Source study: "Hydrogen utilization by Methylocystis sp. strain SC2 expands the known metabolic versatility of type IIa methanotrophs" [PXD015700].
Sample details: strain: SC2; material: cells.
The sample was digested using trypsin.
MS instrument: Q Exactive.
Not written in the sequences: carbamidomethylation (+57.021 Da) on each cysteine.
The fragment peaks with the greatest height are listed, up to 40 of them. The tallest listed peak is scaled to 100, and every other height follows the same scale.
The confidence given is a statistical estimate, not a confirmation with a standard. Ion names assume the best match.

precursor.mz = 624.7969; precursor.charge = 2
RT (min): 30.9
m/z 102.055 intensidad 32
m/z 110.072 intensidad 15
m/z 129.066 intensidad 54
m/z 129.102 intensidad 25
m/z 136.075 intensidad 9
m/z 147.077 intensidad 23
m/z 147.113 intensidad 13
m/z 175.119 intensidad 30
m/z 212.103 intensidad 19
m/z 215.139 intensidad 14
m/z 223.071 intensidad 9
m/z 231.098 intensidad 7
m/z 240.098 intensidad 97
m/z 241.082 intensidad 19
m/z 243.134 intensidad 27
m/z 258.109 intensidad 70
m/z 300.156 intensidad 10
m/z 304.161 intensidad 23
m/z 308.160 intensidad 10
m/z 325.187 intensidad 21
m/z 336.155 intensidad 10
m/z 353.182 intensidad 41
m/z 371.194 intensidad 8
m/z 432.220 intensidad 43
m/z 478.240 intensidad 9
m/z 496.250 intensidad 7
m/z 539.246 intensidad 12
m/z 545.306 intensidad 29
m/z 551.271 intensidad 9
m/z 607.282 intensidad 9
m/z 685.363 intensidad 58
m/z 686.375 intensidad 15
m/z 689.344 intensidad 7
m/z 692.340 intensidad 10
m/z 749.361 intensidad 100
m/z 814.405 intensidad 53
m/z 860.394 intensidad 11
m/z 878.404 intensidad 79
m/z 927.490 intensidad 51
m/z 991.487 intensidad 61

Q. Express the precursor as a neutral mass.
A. (m/z − 1.00728) × 2 = 1247.579 Da.

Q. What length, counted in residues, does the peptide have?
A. The peptide has 10 residues.

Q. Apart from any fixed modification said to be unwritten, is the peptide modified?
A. Yes, the peptide has oxidation on M6.

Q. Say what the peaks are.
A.
  175.119 y1
  304.161 y2
  432.220 y3
  545.306 y4
  692.340 y5
  749.361 y6
  878.404 y7
  991.487 y8
  496.250 y8^2+
  258.109 b2
  371.194 b3
  685.363 y6-CH4SO
  814.405 y7-CH4SO
  860.394 y7-H2O
  927.490 y8-CH4SO
  551.271 y9-H2O^2+
  240.098 b2-H2O
  241.082 b2-NH3
  353.182 b3-H2O
  539.246 b5-H2O
  102.055 a1
  215.139 int. LE-CO
  243.134 int. LE
  300.156 int. LEG

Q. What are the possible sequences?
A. EQLEGM(ox)IQER, secure

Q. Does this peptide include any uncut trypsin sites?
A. Missed cleavages: none.